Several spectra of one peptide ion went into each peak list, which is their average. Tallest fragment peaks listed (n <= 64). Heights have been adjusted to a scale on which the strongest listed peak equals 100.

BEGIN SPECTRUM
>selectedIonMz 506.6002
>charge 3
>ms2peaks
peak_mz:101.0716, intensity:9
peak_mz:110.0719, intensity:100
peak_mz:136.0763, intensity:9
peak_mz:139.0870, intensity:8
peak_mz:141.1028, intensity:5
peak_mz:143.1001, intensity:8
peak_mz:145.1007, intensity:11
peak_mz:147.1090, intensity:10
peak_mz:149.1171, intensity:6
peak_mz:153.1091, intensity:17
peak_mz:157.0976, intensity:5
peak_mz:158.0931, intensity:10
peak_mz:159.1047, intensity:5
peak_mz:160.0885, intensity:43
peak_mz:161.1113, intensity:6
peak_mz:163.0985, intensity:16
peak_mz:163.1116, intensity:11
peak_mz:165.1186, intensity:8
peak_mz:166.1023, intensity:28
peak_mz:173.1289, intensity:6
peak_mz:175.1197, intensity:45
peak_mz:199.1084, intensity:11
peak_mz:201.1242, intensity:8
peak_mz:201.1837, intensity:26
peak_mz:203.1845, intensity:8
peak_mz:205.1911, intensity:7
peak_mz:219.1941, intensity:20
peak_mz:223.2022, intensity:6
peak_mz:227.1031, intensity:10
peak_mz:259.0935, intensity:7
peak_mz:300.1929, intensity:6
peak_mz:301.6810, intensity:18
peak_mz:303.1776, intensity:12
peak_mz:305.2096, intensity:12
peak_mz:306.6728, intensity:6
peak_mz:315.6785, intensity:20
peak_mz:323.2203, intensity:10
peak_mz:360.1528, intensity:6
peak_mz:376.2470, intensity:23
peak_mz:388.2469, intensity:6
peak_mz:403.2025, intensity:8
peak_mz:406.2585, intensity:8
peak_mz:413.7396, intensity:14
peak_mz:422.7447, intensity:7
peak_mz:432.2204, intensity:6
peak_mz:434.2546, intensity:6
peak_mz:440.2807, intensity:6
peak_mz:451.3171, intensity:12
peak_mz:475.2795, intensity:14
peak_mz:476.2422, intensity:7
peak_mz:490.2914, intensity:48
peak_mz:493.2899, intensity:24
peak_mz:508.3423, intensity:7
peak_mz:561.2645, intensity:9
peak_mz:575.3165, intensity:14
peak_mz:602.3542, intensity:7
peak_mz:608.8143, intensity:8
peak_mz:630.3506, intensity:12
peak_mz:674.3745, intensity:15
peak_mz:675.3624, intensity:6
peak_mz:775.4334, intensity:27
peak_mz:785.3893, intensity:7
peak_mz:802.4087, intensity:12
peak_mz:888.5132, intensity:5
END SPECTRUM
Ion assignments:
175.12	y1 +R
303.18	y2 +Q
432.22	y3 +E
561.26	y4 +E
802.41	y6 +QL
376.25	b1 +[+304.2054]-A
490.29	b2 +N
158.09	y1-NH3
785.39	y6-NH3
101.07	imm Q
305.21	whole tag
Sequences that fit: {"[+304.2054]-ANPEQLEEQR": "99%"}
Formula: C56[13C]7H104N19[15N]O23
Calculated monoisotopic mass: 1516.7788 Da
Bond coverage: 7 of 9
Order not fixed by the main ion series: P3-E4, Q5-L6

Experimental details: The analysed material came from Escherichia coli. MS2 fragmentation method: HCD.